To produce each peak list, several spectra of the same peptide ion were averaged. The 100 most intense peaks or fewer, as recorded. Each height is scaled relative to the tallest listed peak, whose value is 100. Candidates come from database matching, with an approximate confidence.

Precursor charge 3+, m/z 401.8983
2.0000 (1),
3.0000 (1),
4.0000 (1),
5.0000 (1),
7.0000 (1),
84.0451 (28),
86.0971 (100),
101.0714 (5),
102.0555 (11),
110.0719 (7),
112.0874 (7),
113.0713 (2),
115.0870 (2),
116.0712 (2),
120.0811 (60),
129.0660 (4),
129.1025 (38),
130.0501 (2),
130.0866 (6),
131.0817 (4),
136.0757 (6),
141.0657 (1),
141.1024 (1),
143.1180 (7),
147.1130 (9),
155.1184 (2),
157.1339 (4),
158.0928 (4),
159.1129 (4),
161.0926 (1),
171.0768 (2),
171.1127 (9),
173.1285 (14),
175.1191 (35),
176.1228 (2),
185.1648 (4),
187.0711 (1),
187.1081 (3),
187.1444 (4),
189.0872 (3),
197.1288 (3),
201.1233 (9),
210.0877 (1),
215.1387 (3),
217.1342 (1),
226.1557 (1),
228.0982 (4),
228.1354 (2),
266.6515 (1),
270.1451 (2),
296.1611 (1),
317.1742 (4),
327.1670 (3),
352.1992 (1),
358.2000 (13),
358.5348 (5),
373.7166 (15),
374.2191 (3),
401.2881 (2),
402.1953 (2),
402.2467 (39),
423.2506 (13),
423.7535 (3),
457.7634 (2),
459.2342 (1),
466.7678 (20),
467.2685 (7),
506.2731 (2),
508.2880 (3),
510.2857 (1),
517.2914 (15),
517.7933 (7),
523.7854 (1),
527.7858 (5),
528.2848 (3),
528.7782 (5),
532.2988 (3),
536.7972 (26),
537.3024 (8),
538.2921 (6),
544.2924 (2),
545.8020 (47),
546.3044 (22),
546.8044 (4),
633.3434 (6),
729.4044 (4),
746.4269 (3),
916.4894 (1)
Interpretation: LGTSVLTGGSRR
Certainty: 99%
Competing matches: none in contention
Modifications: none
Molecular formula: C49H90N18O17
Monoisotopic mass: 1202.6731 Da
Intensity explained: 54%
Backbone bonds with an ion: 8 of 11
Protein match: Glutamate 5-kinase (proB, P0A7B5)
Location: 11-22
Stretches of unproven order: G8-R11
Annotation:
  86.0971 Imm-L/I
  545.8020 y(11)++
  175.1191 y(1)
  536.7972 y(11)-H2O++
  546.3044 y(11)++ 13C
  466.7678 y(9)++
  517.2914 y(10)++
  373.7166 y(7)++
  423.2506 y(8)++
  171.1127 b(2)
  537.3024 y(11)-H2O++ 13C
  467.2685 y(9)++ 13C
  517.7933 y(10)++ 13C
  143.1180 a(2)
  112.0874 Imm-R-NH3
  633.3434 y(6)
  187.1444 internal LT-CO
  159.1129 internal SV-CO
  158.0928 y(1)-NH3
  546.8044 y(11)++ 13C2
  317.1742 y(6)++
  187.1081 internal SV
  746.4269 y(7)
  189.0872 internal TS
  374.2191 y(7)++ 13C
  423.7535 y(8)++ 13C
  532.2988 y(5)
  215.1387 internal LT
  197.1288 internal LT-H2O
  508.2880 y(10)-H2O++
  171.0768 internal TS-H2O
  457.7634 y(9)-H2O++
  176.1228 y(1) 13C
  161.0926 internal TS-CO
  266.6515 y(5)++

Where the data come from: Sample source (organism): Escherichia coli. Tandem mass spectra were obtained by HCD.